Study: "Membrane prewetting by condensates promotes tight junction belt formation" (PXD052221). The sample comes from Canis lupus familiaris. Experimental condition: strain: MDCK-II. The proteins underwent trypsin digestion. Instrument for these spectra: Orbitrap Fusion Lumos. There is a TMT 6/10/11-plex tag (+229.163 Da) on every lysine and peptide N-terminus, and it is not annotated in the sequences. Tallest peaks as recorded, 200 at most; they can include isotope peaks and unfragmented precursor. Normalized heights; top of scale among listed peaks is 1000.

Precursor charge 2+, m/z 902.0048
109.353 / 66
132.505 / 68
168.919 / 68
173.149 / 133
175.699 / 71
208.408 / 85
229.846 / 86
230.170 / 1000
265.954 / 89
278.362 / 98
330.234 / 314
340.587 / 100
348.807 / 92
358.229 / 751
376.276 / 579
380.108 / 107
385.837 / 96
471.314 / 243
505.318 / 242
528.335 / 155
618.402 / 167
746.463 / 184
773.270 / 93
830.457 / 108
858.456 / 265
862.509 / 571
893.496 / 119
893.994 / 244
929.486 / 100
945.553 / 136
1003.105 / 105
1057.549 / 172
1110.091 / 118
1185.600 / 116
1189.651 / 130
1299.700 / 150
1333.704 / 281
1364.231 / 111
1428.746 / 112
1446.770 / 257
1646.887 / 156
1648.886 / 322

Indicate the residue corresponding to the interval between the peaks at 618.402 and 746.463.
Observed 128.061, residue mass 128.059, matched to glutamine (Q).

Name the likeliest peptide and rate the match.
QLGSGGEAQQLEK - 0.99

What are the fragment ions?
230.170 -> tag ion, 330.234 -> a1+, 358.229 -> b1+, 376.276 -> y1+, 471.314 -> b2+, 505.318 -> y2+, 528.335 -> b3+, 618.402 -> y3+, 746.463 -> y4+, 830.457 -> a7+, 858.456 -> b7+, 893.496 -> p-NH3++, 893.994 -> p-NH3++ 13C, 929.486 -> b8+, 945.553 -> y6+, 1057.549 -> b9+, 1185.600 -> b10+, 1428.746 -> y12-NH3+

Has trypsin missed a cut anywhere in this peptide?
It has none.

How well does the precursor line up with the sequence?
The deviation from the calculated m/z of 902.0043 is +0.6 ppm.

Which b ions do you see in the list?
b1, b2, b3, b7, b8, b9 and b10.

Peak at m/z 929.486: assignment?
The peak at m/z 929.486 belongs to b8+, i.e. the first 8 residues (QLGSGGEA), charge 1+.